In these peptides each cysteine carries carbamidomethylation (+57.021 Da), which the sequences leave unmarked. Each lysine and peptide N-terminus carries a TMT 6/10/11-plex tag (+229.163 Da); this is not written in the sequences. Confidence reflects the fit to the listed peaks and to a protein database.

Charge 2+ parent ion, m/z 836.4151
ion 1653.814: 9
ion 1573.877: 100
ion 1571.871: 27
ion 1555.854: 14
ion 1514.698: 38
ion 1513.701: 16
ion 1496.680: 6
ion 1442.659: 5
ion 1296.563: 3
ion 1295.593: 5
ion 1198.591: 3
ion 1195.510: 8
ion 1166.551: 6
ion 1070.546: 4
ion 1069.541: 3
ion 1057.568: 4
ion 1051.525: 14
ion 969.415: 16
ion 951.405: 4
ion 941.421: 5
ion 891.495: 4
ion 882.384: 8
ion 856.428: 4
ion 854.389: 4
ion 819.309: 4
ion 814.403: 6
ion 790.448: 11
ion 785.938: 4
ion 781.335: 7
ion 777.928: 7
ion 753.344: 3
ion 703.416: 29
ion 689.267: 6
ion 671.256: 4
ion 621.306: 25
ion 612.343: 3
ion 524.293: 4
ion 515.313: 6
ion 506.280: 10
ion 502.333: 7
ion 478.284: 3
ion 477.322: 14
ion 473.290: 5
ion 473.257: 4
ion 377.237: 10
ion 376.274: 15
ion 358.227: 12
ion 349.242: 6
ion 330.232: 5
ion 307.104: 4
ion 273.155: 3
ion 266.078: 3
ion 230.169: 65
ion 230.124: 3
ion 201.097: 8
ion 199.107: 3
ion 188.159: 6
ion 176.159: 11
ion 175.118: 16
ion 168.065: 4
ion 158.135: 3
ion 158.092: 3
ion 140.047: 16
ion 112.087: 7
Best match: FEDCTSPETK
ID confidence: near certain, 99%
Error: -4.2 ppm | Share of listed intensity explained: 41% | Cleavages seen: 8 of 9 | Organism: Nematostella vectensis | Precursor neutral mass: 1670.816 Da | Stretches of unproven order: P7-E8
Peak identities: 230.169: tag ion, 349.242: a1, 376.274: y1, 377.237: b1, 477.322: y2, 478.284: a2, 506.280: b2, 621.306: b3, 703.416: y4, 753.344: a4, 781.335: b4, 790.448: y5, 854.389: a5, 882.384: b5, 891.495: y6, 941.421: a6, 951.405: b6-H2O, 969.415: b6, 1051.525: y7, 1166.551: y8, 1195.510: b8, 1295.593: y9, 1296.563: b9

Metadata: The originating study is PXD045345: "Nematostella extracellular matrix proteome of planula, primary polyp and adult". This sample is of Nematostella vectensis origin. Sample conditions: material: decellularized mesoglea (extracellular matrix). Proteins were digested with trypsin. The peptides were measured on Q Exactive.